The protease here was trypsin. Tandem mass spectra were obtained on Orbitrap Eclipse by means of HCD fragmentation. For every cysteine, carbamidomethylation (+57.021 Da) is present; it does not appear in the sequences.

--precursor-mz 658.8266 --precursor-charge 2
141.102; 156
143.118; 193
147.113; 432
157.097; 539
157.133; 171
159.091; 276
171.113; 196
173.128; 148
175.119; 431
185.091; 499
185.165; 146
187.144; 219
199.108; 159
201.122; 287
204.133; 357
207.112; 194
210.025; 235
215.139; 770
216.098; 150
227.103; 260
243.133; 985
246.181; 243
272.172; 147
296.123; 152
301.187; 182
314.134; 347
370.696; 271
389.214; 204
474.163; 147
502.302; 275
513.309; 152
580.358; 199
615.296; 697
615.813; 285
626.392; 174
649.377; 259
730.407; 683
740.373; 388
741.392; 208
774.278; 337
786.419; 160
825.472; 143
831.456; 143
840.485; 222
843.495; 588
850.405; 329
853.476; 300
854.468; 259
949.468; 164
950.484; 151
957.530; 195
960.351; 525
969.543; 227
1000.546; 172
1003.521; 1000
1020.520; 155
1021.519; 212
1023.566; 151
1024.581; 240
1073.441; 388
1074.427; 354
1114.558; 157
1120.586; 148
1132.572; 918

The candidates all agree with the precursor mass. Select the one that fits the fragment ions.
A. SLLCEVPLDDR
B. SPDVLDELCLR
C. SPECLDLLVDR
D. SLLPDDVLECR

Choose C, SPECLDLLVDR. Ion types: b and y; matched: 2 for A, 3 for B, 10 for C and 4 for D.

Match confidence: 0.99
Ion assignments:
157.097	a2
175.119	y1
185.091	b2
296.123	b3-H2O
314.134	b3
389.214	y3
474.163	b4
502.302	y4
730.407	y6
843.495	y7
1003.521	y8
1114.558	y9-H2O
1132.572	y9